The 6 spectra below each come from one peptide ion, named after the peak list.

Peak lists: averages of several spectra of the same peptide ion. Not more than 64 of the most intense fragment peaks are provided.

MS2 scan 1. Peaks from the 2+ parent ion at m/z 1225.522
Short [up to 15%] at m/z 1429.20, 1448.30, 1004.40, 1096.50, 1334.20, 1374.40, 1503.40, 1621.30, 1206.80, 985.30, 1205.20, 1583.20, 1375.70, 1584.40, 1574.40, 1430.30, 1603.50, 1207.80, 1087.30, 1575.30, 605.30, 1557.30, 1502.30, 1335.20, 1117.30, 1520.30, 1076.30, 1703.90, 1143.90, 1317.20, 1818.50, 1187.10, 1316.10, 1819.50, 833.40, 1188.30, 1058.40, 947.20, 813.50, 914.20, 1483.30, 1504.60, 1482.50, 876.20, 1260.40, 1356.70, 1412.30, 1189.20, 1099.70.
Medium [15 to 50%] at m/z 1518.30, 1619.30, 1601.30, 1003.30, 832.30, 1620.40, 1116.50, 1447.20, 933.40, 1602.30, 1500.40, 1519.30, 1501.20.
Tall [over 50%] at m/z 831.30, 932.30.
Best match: GSNPFEDEAEEELATPEAEEEK
How sure: 99%
Other candidates: none close
Chemical formula: C102H152N24O46
Calculated mass: 2449.0293 Da
Protein match: Exocyst complex component 8 (Exoc8, O54924)
Fragment matches: y7+ = 831.30, y8+ = 932.30, y9+ = 1003.30, y10+ = 1116.50, y12+ = 1374.40, y13+ = 1503.40, y14+ = 1574.40, y16+ = 1818.50, y19++ = 1096.50, b8+ = 876.20, b9+ = 947.20, b10+ = 1076.30, b11+ = 1205.20, b12+ = 1334.20, b13+ = 1447.20, b14+ = 1518.30, b15+ = 1619.30, y8-H2O+ = 914.20, y9-H2O+ = 985.30, b11-H2O+ = 1187.10, b12-NH3+ = 1317.20, b13-H2O+ = 1429.20, b14-H2O+ = 1500.40, b15-H2O+ = 1601.30, y7+ M+1 = 832.30, y8+ M+1 = 933.40, y9+ M+1 = 1004.40, y10+ M+1 = 1117.30, b12+ M+1 = 1335.20, b13+ M+1 = 1448.30, y13+ M+1 = 1504.60, b14+ M+1 = 1519.30, y14+ M+1 = 1575.30, b15-H2O+ M+1 = 1602.30, b15+ M+1 = 1620.40, y16+ M+1 = 1819.50

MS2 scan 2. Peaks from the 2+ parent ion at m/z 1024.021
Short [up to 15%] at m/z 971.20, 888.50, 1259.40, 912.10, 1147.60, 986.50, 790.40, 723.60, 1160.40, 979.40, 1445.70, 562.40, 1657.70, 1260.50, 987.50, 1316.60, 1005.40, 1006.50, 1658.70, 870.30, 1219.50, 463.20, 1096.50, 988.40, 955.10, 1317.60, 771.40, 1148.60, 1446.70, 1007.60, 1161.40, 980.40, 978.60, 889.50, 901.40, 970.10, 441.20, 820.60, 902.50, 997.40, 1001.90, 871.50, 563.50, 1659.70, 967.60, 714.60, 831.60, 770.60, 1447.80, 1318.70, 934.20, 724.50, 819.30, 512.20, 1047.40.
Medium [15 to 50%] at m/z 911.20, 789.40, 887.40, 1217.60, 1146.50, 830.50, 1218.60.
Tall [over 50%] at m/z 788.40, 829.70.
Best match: ILYPDEVAC(cam)VVPEVC(cam)KR
How sure: 99%
Other candidates: none close
Chemical formula: C90H147N23O27S2
Calculated mass: 2046.0278 Da
Protein match: Sodium/glucose cotransporter 2 (Slc5a2, P53792)
Fragment matches: y3+ = 463.20, y4+ = 562.40, y6+ = 788.40, y7+ = 887.40, y8+ = 986.50, y9+ = 1146.50, y10+ = 1217.60, y11+ = 1316.60, y12+ = 1445.70, y12++ = 723.60, y14+ = 1657.70, y14++ = 829.70, y15++ = 911.20, y16++ = 967.60, b8+ = 901.40, b10+ = 1160.40, b11+ = 1259.40, y6-NH3+ = 771.40, y7-NH3+ = 870.30, y4+ M+1 = 563.50, y6+ M+1 = 789.40, y7+ M+1 = 888.50, y8+ M+1 = 987.50, y9+ M+1 = 1147.60, b10+ M+1 = 1161.40, y10+ M+1 = 1218.60, b11+ M+1 = 1260.50, y11+ M+1 = 1317.60, y12+ M+1 = 1446.70, y14+ M+1 = 1658.70

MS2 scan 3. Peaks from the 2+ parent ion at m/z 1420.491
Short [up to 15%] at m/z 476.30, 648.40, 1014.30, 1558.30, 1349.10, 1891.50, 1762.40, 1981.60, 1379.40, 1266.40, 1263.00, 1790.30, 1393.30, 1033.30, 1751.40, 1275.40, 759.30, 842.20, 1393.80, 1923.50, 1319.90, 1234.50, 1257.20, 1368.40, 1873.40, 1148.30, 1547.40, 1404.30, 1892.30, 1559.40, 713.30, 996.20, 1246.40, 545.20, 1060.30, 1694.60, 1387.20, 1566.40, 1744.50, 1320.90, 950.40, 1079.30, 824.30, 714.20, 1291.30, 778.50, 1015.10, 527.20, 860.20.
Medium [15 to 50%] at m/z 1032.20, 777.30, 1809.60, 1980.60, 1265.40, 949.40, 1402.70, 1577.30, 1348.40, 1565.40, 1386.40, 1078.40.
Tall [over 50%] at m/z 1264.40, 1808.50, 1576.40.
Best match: GSGGGGGDGEEGDGGEEGDGEEGDEGDGDER
How sure: 99%
Other candidates: none close
Chemical formula: C103H150N34O61
Calculated mass: 2838.9681 Da
Fragment matches: y4+ = 476.30, y6+ = 648.40, y7+ = 777.30, y9+ = 949.40, y10+ = 1078.40, y12+ = 1264.40, y13+ = 1379.40, y15+ = 1565.40, y16+ = 1694.60, y17+ = 1751.40, y18+ = 1808.50, y19+ = 1923.50, y20+ = 1980.60, y23++ = 1148.30, y25++ = 1234.50, y26++ = 1263.00, y27++ = 1291.30, y28++ = 1319.90, y29++ = 1348.40, b8+ = 545.20, b11+ = 860.20, b13+ = 1032.20, b16+ = 1275.40, b17+ = 1404.30, b19+ = 1576.40, b21+ = 1762.40, b22+ = 1891.50, y7-H2O+ = 759.30, y10-H2O+ = 1060.30, y12-H2O+ = 1246.40, y15-H2O+ = 1547.40, b8-H2O+ = 527.20, b10-H2O+ = 713.30, b11-H2O+ = 842.20, b13-H2O+ = 1014.30, b16-H2O+ = 1257.20, b17-H2O+ = 1386.40, b19-H2O+ = 1558.30, b21-H2O+ = 1744.50, b22-H2O+ = 1873.40, y9+ M+1 = 950.40, b13+ M+1 = 1033.30, y10+ M+1 = 1079.30, y12+ M+1 = 1265.40, b19-H2O+ M+1 = 1559.40, y15+ M+1 = 1566.40, b19+ M+1 = 1577.30, y18+ M+1 = 1809.60, b22+ M+1 = 1892.30, y20+ M+1 = 1981.60

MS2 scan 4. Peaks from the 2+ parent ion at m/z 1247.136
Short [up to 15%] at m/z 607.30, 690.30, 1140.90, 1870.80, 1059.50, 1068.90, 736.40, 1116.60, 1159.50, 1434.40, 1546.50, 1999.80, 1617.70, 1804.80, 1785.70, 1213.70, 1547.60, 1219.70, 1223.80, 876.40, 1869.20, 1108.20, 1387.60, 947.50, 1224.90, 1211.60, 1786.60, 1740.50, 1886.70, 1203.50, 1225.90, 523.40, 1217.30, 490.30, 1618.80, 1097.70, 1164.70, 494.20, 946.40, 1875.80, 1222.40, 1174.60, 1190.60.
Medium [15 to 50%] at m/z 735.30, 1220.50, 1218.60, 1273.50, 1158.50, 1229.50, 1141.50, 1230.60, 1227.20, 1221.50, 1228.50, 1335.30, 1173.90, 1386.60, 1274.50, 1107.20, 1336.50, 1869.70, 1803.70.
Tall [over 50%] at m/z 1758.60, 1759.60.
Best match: IVSGHLQPNLVDLC(cam)ASVAELDDK
How sure: 99%
Other candidates: none close
Chemical formula: C107H177N29O37S
Calculated mass: 2492.2581 Da
Protein match: Nuclear pore complex protein Nup93 (Nup93, Q66HC5)
Fragment matches: y4+ = 490.30, y6+ = 690.30, y8+ = 876.40, y9+ = 947.50, y10+ = 1107.20, y11+ = 1220.50, y12+ = 1335.30, y13+ = 1434.40, y16+ = 1758.60, y17+ = 1886.70, y18+ = 1999.80, y19++ = 1068.90, y20++ = 1097.70, y21++ = 1140.90, y22++ = 1190.60, b5+ = 494.20, b6+ = 607.30, b7+ = 735.30, b9+ = 946.40, b10+ = 1059.50, b11+ = 1158.50, b12+ = 1273.50, b13+ = 1386.60, b14+ = 1546.50, b15+ = 1617.70, b17+ = 1803.70, b21++ = 1116.60, b22++ = 1173.90, y11-NH3+ = 1203.50, y16-H2O+ = 1740.50, y17-NH3+ = 1869.70, b11-NH3+ = 1141.50, b17-H2O+ = 1785.70, b7+ M+1 = 736.40, y10+ M+1 = 1108.20, b11+ M+1 = 1159.50, y11+ M+1 = 1221.50, b12+ M+1 = 1274.50, y12+ M+1 = 1336.50, b13+ M+1 = 1387.60, b15+ M+1 = 1618.80, y16+ M+1 = 1759.60, b17-H2O+ M+1 = 1786.60, b17+ M+1 = 1804.80, y17-NH3+ M+1 = 1870.80

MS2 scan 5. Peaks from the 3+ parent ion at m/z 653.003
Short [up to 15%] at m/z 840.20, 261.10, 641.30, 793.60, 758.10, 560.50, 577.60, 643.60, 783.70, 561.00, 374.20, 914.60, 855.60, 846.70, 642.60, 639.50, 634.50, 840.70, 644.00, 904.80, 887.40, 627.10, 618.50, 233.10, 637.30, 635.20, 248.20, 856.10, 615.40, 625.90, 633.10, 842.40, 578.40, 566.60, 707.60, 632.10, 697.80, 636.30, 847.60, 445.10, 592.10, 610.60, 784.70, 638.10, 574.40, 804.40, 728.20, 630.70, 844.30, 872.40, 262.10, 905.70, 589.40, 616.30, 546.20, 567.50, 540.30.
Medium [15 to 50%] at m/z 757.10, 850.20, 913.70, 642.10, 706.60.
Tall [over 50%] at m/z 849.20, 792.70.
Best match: MEIATEEPLNPIKQDTK
How sure: 99%
Other candidates: none close
Chemical formula: C84H141N21O30S
Calculated mass: 1955.9874 Da
Fragment matches: y2+ = 248.20, y11++ = 642.10, y12++ = 706.60, y13++ = 757.10, y14++ = 792.70, y15++ = 849.20, y16++ = 913.70, b2+ = 261.10, b3+ = 374.20, b4+ = 445.10, b7+ = 804.40, b15++ = 855.60, y15-H2O++ = 840.20, y15-H2O+++ = 560.50, a2+ = 233.10

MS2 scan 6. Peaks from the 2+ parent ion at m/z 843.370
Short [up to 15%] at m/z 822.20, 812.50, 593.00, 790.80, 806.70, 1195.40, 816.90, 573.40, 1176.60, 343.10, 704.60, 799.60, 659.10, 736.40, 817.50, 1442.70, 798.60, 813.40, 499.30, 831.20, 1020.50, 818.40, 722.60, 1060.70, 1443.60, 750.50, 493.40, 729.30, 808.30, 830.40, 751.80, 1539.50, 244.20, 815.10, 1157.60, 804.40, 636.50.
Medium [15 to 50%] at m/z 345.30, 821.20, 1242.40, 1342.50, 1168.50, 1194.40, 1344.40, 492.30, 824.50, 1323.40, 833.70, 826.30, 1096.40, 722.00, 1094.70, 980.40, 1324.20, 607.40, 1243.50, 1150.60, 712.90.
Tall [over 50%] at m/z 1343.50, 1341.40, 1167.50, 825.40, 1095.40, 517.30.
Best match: GWVTFDEDEDFPTK
How sure: 99%
Other candidates: none close
Chemical formula: C77H104N16O27
Calculated mass: 1684.7257 Da
Protein match: Synaptojanin-1 (Synj1, Q62910)
Fragment matches: y3+ = 345.30, y4+ = 492.30, y5+ = 607.40, y6+ = 736.40, y8+ = 980.40, y9+ = 1095.40, y10+ = 1242.40, y11+ = 1343.50, y12+ = 1442.70, y12++ = 722.00, y13++ = 815.10, b2+ = 244.20, b3+ = 343.10, b10+ = 1194.40, b11+ = 1341.40, b13+ = 1539.50, y12-H2O++ = 712.90, b5-H2O+ = 573.40, b11-H2O+ = 1323.40, y4+ M+1 = 493.40, y9+ M+1 = 1096.40, b10+ M+1 = 1195.40, y10+ M+1 = 1243.50, b11+ M+1 = 1342.50, y11+ M+1 = 1344.40, y12+ M+1 = 1443.60

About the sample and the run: Biological source: Rattus norvegicus. The experiment used CID for fragmentation. MS2 resolution: low (0.5 m/z tolerance).